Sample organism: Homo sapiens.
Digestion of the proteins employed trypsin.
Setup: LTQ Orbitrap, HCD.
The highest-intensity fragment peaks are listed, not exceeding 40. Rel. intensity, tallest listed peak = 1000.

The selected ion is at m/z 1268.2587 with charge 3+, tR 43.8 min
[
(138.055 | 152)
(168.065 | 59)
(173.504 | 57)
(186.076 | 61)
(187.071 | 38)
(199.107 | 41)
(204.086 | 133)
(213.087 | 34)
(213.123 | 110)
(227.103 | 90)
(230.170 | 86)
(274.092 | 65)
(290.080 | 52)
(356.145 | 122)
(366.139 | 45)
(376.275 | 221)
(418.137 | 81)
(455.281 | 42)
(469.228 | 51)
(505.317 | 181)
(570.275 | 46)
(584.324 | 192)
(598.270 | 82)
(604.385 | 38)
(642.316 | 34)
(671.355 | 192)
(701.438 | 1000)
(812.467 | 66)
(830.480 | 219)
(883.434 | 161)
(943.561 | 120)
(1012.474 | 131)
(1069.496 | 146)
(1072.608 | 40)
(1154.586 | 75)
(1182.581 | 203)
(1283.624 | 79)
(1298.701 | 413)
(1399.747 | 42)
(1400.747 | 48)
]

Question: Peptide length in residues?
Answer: The peptide has 31 residues.

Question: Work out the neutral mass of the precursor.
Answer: The m/z less the proton mass (1.00728), all multiplied by 3, is 3801.754 Da.

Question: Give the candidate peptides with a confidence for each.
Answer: (+229.16)-GPAESPDEGITTTEGEGEC(+57.02)EQTPEELEPVEK(+229.16) 99%

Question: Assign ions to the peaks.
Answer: 187.071 -> EG internal, 199.107 -> TP internal, 213.087 -> PD internal, 227.103 -> PE internal, 230.170 -> cleaved tag, 290.080 -> EC(+57.02) internal, 356.145 -> PEE internal, 376.275 -> y1, 418.137 -> C(+57.02)EQ internal, 455.281 -> b3, 469.228 -> PEEL internal, 505.317 -> y2, 584.324 -> b4, 598.270 -> PEELE internal, 604.385 -> y3, 671.355 -> b5, 701.438 -> y4, 812.467 -> y5-H2O, 830.480 -> y5, 883.434 -> b7, 943.561 -> y6, 1012.474 -> b8, 1069.496 -> b9, 1072.608 -> y7, 1154.586 -> a10, 1182.581 -> b10, 1283.624 -> b11, 1298.701 -> y9, 1399.747 -> y10, 1400.747 -> y10 M+1

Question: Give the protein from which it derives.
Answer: Microtubule-associated protein 1B (MAP1B, P46821), residues 887 to 917.

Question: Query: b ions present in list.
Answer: b3, b4, b5, b7, b8, b9, b10 and b11.

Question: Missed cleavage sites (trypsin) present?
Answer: There are none.

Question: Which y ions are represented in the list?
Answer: y1, y2, y3, y4, y5, y6, y7, y9 and y10.